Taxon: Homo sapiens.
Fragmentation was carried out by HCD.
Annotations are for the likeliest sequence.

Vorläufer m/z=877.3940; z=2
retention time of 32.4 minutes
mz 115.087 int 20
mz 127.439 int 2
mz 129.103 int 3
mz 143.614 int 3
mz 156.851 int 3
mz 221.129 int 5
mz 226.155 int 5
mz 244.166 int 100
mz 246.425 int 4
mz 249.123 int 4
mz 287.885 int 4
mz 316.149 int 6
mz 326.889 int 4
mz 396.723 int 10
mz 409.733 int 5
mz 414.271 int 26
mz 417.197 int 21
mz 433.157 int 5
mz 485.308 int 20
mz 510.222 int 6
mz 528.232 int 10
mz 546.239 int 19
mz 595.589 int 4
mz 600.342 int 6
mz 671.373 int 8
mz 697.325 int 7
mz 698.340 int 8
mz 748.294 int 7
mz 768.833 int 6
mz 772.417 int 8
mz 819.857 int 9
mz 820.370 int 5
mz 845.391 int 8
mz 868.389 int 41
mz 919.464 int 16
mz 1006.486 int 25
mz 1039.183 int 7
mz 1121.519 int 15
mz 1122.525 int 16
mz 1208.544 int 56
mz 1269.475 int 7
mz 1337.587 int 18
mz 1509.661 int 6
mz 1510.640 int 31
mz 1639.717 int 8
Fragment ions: y(2) = 244.17; y(4) = 414.27; y(5) = 485.31; y(6) = 600.34; y(7) = 671.37; y(8) = 772.42; y(9) = 919.46; y(10) = 1006.49; y(11) = 1121.52; y(12) = 1208.54; y(13) = 1337.59; b(3) = 316.15; b(4) = 417.20; b(5) = 546.24; b(7) = 748.29; b(12) = 1269.48; y(1)-H2O = 129.10; y(2)-H2O = 226.16; b(5)-H2O = 528.23; prec-CH4SO 2+ = 845.39; prec-H2O 2+ = 868.39; int(SDTE) = 433.16; y(11) isotope = 1122.53
Candidates, best first:
1) LSDTESDSM[Oxidation]TADAGLPK | very strong
Monoisotopic mass: 1752.7724 Da; Intensity explained: 74%; Bond coverage: 12 of 16; Source protein: Uncharacterized protein C19orf44 (C19orf44, Q9H6X5); Precursor neutral mass: 1752.773 Da